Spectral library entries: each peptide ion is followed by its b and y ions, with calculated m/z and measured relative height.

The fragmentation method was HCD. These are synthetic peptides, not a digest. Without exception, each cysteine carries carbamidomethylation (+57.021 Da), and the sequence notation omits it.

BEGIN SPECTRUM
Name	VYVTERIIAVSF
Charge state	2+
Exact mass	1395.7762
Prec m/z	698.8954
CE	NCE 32
ProductMz   rel_int Annotation
  166.086       566      y(1)
  253.118       999      y(2)
  263.139       448      b(2)
  431.245        65    b(7)++
  487.787        55    b(8)++
  523.306        52    b(9)++
  748.399       135      b(6)
  861.483       223      b(7)
  934.536        63      y(8)
  974.567       382      b(8)
 1035.583       306      y(9)
 1045.604       841      b(9)
 1134.652       333     y(10)
 1144.672       494     b(10)
 1231.704        72     b(11)
END SPECTRUM

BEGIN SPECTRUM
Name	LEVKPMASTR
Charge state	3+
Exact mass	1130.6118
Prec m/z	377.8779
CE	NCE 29
ProductMz   rel_int Annotation
  175.119        63      y(1)
  243.134        67      b(2)
  276.167        19      y(2)
  331.668       160    y(6)++
  342.202         4      b(3)
  363.199        71      y(3)
  395.716       117    y(7)++
  434.236       147      y(4)
  445.250        14    y(8)++
  509.771        20    y(9)++
  565.276       106      y(5)
  662.329       999      y(6)
  790.424        51      y(7)
  889.492         3      y(8)
END SPECTRUM

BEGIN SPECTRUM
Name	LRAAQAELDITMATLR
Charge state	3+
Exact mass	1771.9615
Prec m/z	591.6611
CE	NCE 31
ProductMz   rel_int Annotation
  175.119       142      y(1)
  270.192        19      b(2)
  270.666        36    b(5)++
  288.203        21      y(2)
  296.168        12    y(5)++
  306.185        46    b(6)++
  346.692        12    y(6)++
  370.706       145    b(7)++
  389.251       115      y(3)
  412.267        44      b(4)
  427.248        44    b(8)++
  460.288       403      y(4)
  484.762       119    b(9)++
  540.325       174      b(5)
  591.328       999      y(5)
  591.828       297   b(11)++
  611.362       201      b(6)
  692.376       987      y(6)
  740.405       658      b(7)
  805.460       198      y(7)
  830.446        20   y(15)++
  853.489       128      b(8)
  920.487       319      y(8)
  968.516       628      b(9)
 1033.571       115      y(9)
 1081.600        55     b(10)
END SPECTRUM

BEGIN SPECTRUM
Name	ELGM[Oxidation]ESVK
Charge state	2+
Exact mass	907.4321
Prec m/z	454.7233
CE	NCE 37
ProductMz   rel_int Annotation
  147.113       999      y(1)
  243.134        63      b(2)
  246.181       416      y(2)
  300.155         9      b(3)
  305.149        78    y(5)++
  333.213       690      y(3)
  333.660        37    y(6)++
  390.202        35    y(7)++
  447.191         9      b(4)
  462.256       707      y(4)
  609.291       131      y(5)
  666.313       919      y(6)
  779.397        35      y(7)
END SPECTRUM

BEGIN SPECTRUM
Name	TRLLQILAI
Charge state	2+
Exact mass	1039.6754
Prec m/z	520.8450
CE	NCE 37
ProductMz   rel_int Annotation
  132.102       363      y(1)
  203.139       303      y(2)
  258.156        31      b(2)
  306.695       122    b(5)++
  371.240        34      b(3)
  484.324       178      b(4)
  612.383       930      b(5)
  725.467       999      b(6)
  838.551       341      b(7)
  909.588       199      b(8)
END SPECTRUM

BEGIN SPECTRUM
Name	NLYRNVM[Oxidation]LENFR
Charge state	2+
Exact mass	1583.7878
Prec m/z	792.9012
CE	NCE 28
ProductMz   rel_int Annotation
  175.119       309      y(1)
  322.187       154      y(2)
  436.230       455      y(3)
  547.299       124      b(4)
  565.273       125      y(4)
  678.357       237      y(5)
  705.845       154   b(11)++
  760.410       999      b(6)
  825.392       165      y(6)
 1020.530       184      b(8)
 1149.572       245      b(9)
 1263.615       120     b(10)
 1410.683       197     b(11)
END SPECTRUM

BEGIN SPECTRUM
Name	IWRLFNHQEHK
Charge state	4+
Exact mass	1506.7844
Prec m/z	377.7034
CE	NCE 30
ProductMz   rel_int Annotation
  147.113       544      y(1)
  271.140        15    y(4)++
  284.172       390      y(2)
  339.670       245    y(5)++
  396.691       100    y(6)++
  403.548        74   y(9)+++
  454.567       336  b(10)+++
  456.272       205      b(3)
  465.574       999  y(10)+++
  526.767        51    y(8)++
  541.273       355      y(4)
  604.818        27    y(9)++
  678.332       119      y(5)
  716.424        29      b(5)
  792.375        29      y(6)
  830.467       107      b(6)
  967.526        16      b(7)
END SPECTRUM

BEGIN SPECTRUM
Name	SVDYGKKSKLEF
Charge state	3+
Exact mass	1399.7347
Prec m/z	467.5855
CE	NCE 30
ProductMz   rel_int Annotation
  166.086       269      y(1)
  187.108       172      b(2)
  295.129        20      y(2)
  302.135        34      b(3)
  376.221         7    y(6)++
  408.213         9      y(3)
  440.269        12    y(7)++
  468.779       106    y(8)++
  497.272         4    b(9)++
  536.308        12      y(4)
  550.311       289    y(9)++
  607.824       999   y(10)++
  623.340        43      y(5)
  657.359       115   y(11)++
  751.435        44      y(6)
  879.530         9      y(7)
  936.551        35      y(8)
END SPECTRUM

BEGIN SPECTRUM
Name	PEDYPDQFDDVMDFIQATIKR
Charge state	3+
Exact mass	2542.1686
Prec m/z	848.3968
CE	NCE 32
ProductMz   rel_int Annotation
  175.119       394      y(1)
  227.103       376      b(2)
  303.214       118      y(2)
  342.130       999      b(3)
  358.724        62    y(6)++
  415.266        94    y(7)++
  416.298       100      y(3)
  488.801       132    y(8)++
  505.193       476      b(4)
  517.346       188      y(4)
  546.314        92    y(9)++
  588.383       398      y(5)
  602.246        66      b(5)
  611.834        95   y(10)++
  716.441       819      y(6)
  717.273       133      b(6)
  776.395       132   y(13)++
  829.525       358      y(7)
  845.331       197      b(7)
  849.930        62   y(14)++
  913.959        43   y(15)++
  976.594       297      y(8)
 1019.999       640   y(17)++
 1091.621       339      y(9)
 1222.453       137     b(10)
 1436.757        85     y(12)
 1551.784        93     y(13)
END SPECTRUM

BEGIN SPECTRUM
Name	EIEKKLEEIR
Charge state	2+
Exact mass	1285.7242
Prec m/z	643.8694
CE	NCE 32
ProductMz   rel_int Annotation
  175.119       233      y(1)
  243.134       186      b(2)
  288.203       513      y(2)
  372.177        69      b(3)
  394.237       103    y(6)++
  417.246       177      y(3)
  458.285       348    y(7)++
  500.271        33      b(4)
  522.806       214    y(8)++
  546.288       266      y(4)
  579.348       160    y(9)++
  628.366       102      b(5)
  659.372       884      y(5)
  741.451        53      b(6)
  787.467       999      y(6)
  870.493        31      b(7)
  915.562       399      y(7)
  999.536        57      b(8)
 1044.605       348      y(8)
END SPECTRUM

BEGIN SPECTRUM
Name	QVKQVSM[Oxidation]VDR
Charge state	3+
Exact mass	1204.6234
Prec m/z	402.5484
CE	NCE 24
ProductMz   rel_int Annotation
  175.119       379      y(1)
  195.111        45    y(3)++
  228.134        72      b(2)
  268.628        98    y(4)++
  290.146       317      y(2)
  312.145       181    y(5)++
  335.698        24    b(6)++
  356.229        83      b(3)
  361.679        26    y(6)++
  389.214       999      y(3)
  484.288        77      b(4)
  489.755       352    y(8)++
  536.250       611      y(4)
  539.290       130    y(9)++
  583.356        40      b(5)
  623.282       608      y(5)
  670.388        23      b(6)
  722.350       106      y(6)
  850.409        75      y(7)
END SPECTRUM

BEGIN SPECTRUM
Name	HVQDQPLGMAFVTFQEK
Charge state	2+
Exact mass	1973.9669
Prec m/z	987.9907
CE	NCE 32
ProductMz   rel_int Annotation
  147.113       130      y(1)
  237.135       999      b(2)
  276.155        96      y(2)
  365.193       105      b(3)
  404.214       140      y(3)
  438.222        64    b(8)++
  480.220       455      b(4)
  539.261       195   b(10)++
  551.282       258      y(4)
  608.279       621      b(5)
  612.795        76   b(11)++
  652.330       439      y(5)
  751.398       152      y(6)
  818.416       146      b(7)
  875.437       220      b(8)
  898.467       179      y(7)
  969.504       161      y(8)
 1006.477       181      b(9)
 1077.515       247     b(10)
 1157.566       287     y(10)
 1224.583       233     b(11)
 1270.650        95     y(11)
 1323.651       122     b(12)
 1367.703       580     y(12)
 1610.788       142     y(14)
 1738.847        97     y(15)
END SPECTRUM